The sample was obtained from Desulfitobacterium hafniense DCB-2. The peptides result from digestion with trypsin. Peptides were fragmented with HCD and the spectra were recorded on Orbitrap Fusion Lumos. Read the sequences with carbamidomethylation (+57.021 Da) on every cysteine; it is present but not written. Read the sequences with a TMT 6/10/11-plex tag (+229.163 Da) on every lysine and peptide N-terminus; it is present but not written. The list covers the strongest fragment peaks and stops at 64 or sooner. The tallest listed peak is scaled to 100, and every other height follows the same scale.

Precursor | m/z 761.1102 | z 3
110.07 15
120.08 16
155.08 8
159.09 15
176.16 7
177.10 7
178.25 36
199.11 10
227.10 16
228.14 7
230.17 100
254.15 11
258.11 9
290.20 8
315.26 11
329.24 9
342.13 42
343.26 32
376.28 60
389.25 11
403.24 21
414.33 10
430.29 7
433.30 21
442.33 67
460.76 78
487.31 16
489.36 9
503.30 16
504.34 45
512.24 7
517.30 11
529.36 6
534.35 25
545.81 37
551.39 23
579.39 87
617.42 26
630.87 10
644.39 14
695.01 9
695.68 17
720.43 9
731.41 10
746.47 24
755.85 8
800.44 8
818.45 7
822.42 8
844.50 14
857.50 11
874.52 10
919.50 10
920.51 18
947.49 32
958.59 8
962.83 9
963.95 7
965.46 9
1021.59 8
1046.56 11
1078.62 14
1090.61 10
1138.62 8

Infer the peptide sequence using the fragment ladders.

The precursor sits at m/z 761.1102 with charge 3+, so the neutral mass is 2280.309 Da.

y series, C-terminal end first, starting from the mass of water plus a proton (19.018):
y1 376.28: +357.26 = K(+229.16)
y2 504.34: +128.06 = Q
y3 617.42: +113.08 = L/I
y4 746.47: +129.05 = E
y5 874.52: +128.05 = Q
y6 1021.59: +147.07 = F
y7 1078.62: +57.03 = G
Gap from the last y ion to MH+: 1202.70 = an unresolved gap

From the N-terminus, the b series, with one proton (1.007) as its origin:
b1 343.26: +342.25 = L/I with the terminal +229.16
b2 442.33: +99.07 = V
b3 579.39: +137.06 = H
b ion 920.51: +341.12 = an unresolved gap
b ion 1090.61: +170.10 = maybe A + V, or G + L/I; order not shown

From b 1090.61, y 1078.62 and the neutral mass: 113.09 = L/I

Combined: LVH(341.12 Da)(170.10 Da)LGFQELQK. These steps give only the mass of each gap. I and L are not distinguished.

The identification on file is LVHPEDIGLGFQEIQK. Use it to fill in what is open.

341.12 = PED (calculated 341.122)
170.10 = IG (calculated 170.106)
Peptide mass: 2280.288 Da (calculated).

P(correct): 99%
Annotated peaks: [(110.07, "immonium H"), (120.08, "immonium F"), (199.11, "int(PE-CO)"), (227.10, "int(PE)"), (228.14, "int(GLG)"), (230.17, "tag ion"), (258.11, "int(QE)"), (290.20, "b3++"), (315.26, "a1"), (342.13, "int(PED)"), (343.26, "b1"), (376.28, "y1"), (403.24, "b5++"), (414.33, "a2"), (442.33, "b2"), (460.76, "b6++"), (487.31, "y2-NH3"), (504.34, "y2"), (512.24, "int(PEDIG)"), (517.30, "b7++"), (545.81, "b8++"), (551.39, "a3"), (579.39, "b3"), (617.42, "y3"), (630.87, "b10++"), (746.47, "y4"), (857.50, "y5-NH3"), (874.52, "y5"), (920.51, "b6"), (1021.59, "y6"), (1078.62, "y7"), (1090.61, "b8")]